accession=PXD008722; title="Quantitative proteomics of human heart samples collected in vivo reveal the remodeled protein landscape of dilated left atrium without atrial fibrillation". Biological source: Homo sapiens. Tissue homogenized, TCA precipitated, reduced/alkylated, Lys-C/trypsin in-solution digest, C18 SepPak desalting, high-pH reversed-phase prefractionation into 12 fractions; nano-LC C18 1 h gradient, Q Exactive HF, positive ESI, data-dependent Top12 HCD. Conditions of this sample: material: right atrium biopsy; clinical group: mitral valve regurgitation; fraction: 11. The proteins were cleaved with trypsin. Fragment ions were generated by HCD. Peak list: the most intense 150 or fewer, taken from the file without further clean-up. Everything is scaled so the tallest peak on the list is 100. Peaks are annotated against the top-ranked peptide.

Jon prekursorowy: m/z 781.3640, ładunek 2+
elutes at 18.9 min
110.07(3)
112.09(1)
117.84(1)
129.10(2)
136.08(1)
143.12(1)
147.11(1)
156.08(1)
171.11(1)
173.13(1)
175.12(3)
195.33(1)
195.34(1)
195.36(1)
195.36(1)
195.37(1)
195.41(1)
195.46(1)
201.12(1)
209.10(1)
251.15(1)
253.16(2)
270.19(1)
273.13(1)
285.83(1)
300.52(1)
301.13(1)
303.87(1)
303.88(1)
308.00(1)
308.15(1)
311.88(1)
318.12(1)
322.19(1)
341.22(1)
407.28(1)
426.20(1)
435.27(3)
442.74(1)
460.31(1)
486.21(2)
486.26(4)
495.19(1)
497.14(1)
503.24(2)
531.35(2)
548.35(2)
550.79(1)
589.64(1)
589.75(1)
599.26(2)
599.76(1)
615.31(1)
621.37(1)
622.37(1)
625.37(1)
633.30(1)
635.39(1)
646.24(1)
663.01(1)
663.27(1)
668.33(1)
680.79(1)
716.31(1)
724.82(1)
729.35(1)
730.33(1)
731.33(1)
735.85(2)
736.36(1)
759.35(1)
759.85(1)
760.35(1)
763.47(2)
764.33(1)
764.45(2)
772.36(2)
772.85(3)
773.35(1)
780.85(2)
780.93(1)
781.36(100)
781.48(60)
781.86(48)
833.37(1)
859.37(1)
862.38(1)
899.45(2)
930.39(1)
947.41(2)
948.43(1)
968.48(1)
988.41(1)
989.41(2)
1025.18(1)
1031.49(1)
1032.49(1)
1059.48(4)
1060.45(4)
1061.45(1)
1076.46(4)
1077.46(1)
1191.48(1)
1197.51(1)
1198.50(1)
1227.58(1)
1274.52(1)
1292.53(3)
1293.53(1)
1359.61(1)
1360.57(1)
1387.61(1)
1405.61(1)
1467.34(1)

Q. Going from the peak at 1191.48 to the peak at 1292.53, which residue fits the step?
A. The interval measures 101.05 and matches threonine (T), residue mass 101.05.

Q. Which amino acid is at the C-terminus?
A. It is arginine (R).

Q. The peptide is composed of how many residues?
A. 13 residues in total.

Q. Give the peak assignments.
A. 175.12 y1; 503.24 y4; 663.27 y5; 833.37 y7; 947.41 y8; 1076.46 y9; 1191.48 y10; 1292.53 y11; 724.82 y12++; 270.19 b2; 486.26 b4; 615.31 b5; 729.35 b6; 899.45 b8; 1059.48 b9; 1227.58 b11; 1387.61 b12; 318.12 y2-NH3; 486.21 y4-NH3; 646.24 y5-NH3; 930.39 y8-NH3; 1274.52 y11-H2O; 716.31 y12-NH3++; 253.16 b2-NH3; 1031.49 a9; 1359.61 a12; 772.36 parent-H2O++; 772.85 parent-NH3++; 781.36 parent++; 143.12 GL-CO internal; 171.11 GL internal; 112.09 immonium R-NH3; 773.35 parent-NH3++ 13C; 781.86 parent++ 13C; 1077.46 y9 13C; 1293.53 y11 13C

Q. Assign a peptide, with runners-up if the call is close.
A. IRTDENGLC(+57.02)PAC(+57.02)R (0.99)

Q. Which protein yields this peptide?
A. CCR4-NOT transcription complex subunit 4 (CNOT4, O95628), residues 45 to 57.

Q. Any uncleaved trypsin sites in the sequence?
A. 1 altogether: after R2.